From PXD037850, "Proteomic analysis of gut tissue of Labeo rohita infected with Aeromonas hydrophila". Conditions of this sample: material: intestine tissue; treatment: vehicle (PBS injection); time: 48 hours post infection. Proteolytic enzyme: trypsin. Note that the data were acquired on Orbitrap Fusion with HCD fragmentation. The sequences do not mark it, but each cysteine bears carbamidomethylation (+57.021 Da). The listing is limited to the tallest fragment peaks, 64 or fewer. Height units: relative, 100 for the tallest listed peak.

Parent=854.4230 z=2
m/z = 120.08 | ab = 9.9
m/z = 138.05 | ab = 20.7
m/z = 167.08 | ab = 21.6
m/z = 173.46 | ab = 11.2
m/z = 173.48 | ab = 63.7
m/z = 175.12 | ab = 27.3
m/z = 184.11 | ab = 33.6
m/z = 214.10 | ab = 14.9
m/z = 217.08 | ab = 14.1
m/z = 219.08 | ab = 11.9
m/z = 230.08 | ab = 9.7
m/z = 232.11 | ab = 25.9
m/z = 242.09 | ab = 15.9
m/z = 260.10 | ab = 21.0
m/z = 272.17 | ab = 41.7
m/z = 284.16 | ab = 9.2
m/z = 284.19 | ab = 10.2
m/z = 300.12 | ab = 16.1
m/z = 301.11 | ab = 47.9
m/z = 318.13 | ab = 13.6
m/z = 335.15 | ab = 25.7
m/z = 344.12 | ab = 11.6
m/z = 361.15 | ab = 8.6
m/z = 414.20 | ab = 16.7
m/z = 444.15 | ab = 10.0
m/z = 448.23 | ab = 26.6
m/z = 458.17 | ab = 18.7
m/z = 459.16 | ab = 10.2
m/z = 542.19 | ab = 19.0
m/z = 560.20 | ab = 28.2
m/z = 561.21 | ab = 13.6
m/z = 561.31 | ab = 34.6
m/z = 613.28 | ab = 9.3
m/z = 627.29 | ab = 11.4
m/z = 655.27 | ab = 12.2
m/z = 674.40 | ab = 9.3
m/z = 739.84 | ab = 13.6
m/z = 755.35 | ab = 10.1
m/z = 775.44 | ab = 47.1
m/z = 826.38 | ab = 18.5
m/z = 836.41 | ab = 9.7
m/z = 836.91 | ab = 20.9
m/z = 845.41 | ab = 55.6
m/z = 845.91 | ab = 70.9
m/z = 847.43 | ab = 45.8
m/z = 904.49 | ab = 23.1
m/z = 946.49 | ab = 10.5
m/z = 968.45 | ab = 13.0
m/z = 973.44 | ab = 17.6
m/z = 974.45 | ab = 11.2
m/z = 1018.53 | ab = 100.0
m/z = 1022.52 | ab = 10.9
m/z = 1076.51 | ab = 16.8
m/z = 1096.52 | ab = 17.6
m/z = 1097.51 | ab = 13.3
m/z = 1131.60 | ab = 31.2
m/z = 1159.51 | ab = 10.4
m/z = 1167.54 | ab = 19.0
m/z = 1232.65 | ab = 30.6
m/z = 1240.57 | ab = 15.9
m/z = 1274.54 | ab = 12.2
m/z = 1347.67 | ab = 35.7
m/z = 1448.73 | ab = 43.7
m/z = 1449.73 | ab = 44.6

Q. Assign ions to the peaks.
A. 175.12: y1 +R; 335.15: y2 +C; 448.23: y3 +L; 561.31: y4 +L; 674.40: y5 +I; 775.44: y6 +T; 904.49: y7 +E; 1018.53: y8 +N; 1131.60: y9 +I; 1232.65: y10 +T; 1347.67: y11 +D; 1448.73: y12 +T; 260.10: b2 +QM; 361.15: b3 +T; 318.13: y2-NH3; 242.09: b2-H2O; 344.12: b3-NH3; 458.17: b4-H2O; 459.16: b4-NH3; 560.20: b5-NH3; 232.11: a2; 845.41: precursor-H2O²⁺; 845.91: precursor-NH3²⁺; 217.08: int(TD); 1449.73: y12 iso1

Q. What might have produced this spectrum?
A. QMTDTINETILLCR
Probability correct: 0.99
Close rivals: none found

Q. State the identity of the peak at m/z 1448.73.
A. The peak at m/z 1448.73 is y12: the last 12 residues (TDTINETILLCR), charge 1+.

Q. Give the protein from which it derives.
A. Asparagine--tRNA ligase, cytoplasmic (ROHU_030033, A0A498M1S6), residues 591 to 604 (not unique: other genes encoding it, 1).